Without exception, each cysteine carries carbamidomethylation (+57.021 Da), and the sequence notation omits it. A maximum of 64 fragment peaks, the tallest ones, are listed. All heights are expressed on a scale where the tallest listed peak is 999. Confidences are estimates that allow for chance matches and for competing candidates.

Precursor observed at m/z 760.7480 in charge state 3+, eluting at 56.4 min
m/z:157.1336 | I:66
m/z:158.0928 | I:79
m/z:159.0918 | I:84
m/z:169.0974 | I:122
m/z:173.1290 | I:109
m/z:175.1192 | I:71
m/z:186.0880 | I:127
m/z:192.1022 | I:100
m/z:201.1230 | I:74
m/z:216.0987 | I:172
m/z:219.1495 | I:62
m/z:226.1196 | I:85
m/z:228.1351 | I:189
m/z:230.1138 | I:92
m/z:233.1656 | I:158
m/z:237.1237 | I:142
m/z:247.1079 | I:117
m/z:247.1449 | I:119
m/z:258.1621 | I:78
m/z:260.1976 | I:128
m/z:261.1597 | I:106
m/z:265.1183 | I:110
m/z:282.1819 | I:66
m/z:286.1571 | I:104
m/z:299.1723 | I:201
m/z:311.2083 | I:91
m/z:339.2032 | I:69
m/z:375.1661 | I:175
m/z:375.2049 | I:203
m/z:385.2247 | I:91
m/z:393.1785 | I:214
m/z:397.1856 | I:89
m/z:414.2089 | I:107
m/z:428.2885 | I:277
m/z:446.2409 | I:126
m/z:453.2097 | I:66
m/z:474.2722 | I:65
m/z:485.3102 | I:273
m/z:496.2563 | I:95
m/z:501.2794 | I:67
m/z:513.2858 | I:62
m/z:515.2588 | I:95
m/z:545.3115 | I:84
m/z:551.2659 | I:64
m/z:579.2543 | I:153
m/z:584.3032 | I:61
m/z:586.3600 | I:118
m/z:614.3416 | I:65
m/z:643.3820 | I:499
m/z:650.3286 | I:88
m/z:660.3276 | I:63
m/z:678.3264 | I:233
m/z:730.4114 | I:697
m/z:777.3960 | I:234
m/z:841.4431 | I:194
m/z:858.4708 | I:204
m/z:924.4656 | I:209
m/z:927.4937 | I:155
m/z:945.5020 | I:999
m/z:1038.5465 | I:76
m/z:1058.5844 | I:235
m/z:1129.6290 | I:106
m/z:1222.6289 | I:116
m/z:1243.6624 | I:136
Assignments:
158.0928 → internal NA-CO
159.0918 → imm(W)
169.0974 → internal PA
173.1290 → internal LS-CO
186.0880 → internal NA
201.1230 → internal LS
216.0987 → internal SQ
219.1495 → internal VF-CO
226.1196 → internal GPA
228.1351 → internal IN
230.1138 → internal TQ
233.1656 → internal FI-CO
237.1237 → a2
247.1079 → b2-H2O
247.1449 → internal VF
258.1621 → internal WV-CO
260.1976 → y2
261.1597 → internal FI
265.1183 → b2
282.1819 → internal PAI
286.1571 → internal WV
299.1723 → internal INA
339.2032 → internal GPAI
375.1661 → b3-H2O
375.2049 → internal FIN
385.2247 → internal WVV
393.1785 → b3
428.2885 → y4
446.2409 → internal FINA
474.2722 → internal VFIN
485.3102 → y5
513.2858 → internal QWVV
515.2588 → internal TQWV
551.2659 → a4
579.2543 → b4
586.3600 → y6
643.3820 → y7
650.3286 → a5
678.3264 → b5
730.4114 → y8
777.3960 → b6
841.4431 → y9-NH3
858.4708 → y9
924.4656 → b7
927.4937 → y10-H2O
945.5020 → y10
1058.5844 → y11
1129.6290 → y12
1222.6289 → b10
1243.6624 → y13
Candidate peptides:
- YTQWVVFINALSQSGTGPAIK [confident]
Modified residues: none; Monoisotopic mass: 2279.1950 Da; Share of listed intensity explained: 89%; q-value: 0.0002; Measured neutral mass: 2279.222 Da; Order taken from the database: Y1-T2, P18-A19, I20-K21

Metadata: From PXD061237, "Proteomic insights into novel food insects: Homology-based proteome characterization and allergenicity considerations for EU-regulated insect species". Recorded for this sample: material: dried whole insect powder. Proteins were subjected to digestion with trypsin. Mass spectrometer used: Q Exactive HF.